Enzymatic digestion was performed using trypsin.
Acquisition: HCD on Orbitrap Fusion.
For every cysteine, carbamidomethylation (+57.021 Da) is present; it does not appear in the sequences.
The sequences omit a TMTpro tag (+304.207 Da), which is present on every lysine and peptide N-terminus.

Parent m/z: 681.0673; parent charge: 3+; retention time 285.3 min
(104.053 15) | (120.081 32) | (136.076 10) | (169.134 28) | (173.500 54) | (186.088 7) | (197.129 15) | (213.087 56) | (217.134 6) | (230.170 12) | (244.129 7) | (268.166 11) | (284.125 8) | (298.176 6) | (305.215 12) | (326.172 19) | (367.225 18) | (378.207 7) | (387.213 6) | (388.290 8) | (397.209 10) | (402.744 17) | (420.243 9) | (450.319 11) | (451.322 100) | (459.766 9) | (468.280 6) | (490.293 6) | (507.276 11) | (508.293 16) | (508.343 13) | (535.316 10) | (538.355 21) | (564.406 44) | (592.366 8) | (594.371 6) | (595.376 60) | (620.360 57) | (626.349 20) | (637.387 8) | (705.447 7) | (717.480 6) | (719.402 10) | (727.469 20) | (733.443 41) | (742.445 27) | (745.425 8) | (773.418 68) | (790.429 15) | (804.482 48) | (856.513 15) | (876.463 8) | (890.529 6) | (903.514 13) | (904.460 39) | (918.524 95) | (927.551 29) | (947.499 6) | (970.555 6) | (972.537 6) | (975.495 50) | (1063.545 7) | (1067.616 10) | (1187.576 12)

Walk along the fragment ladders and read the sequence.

The precursor at m/z 681.0673, charge 3+, has a neutral mass of 2040.180 Da.

Stepping through the y ions from the C-terminus, beginning from water plus a proton (19.018):
y1 451.322: +432.304 = K(+304.21)
y2 564.406: +113.084 = L/I
y3 727.469: +163.063 = Y
y4 856.513: +129.044 = E
y5 927.551: +71.038 = A
Last y -> MH+ (whole peptide): 1113.64 = a stretch that the mass alone does not identify

Reading the b ions from the N-terminus, with a proton (1.007) as the start:
b1 420.243: +419.236 = D with the terminal +304.21
b2 507.276: +87.033 = S
b3 620.360: +113.084 = L/I
b4 733.443: +113.083 = L/I
b5 804.482: +71.039 = A
b6 918.524: +114.042 = N

Given the precursor mass, the b ion at 918.524 and the y ion at 927.551 break bonds that are 196.12 apart: maybe P + V; order not shown

From these steps alone: DSLLAN<gap 196.12>AEYLK. L = Leu or Ile.

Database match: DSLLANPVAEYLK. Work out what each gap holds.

196.12: PV, 196.121 by calculation
Peptide mass: 2040.175 Da (calculated).

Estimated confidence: 99%
Fragment matches: imm. Y (136.076) | int(PVA) (268.166) | intact tag (305.215) | int(PVAE) (397.209) | b1 (420.243) | y1 (451.322) | b2 (507.276) | y2 (564.406) | a3 (592.366) | b3 (620.360) | a4 (705.447) | y3 (727.469) | b4 (733.443) | b5 (804.482) | y4 (856.513) | a6 (890.529) | b6 (918.524) | y5 (927.551)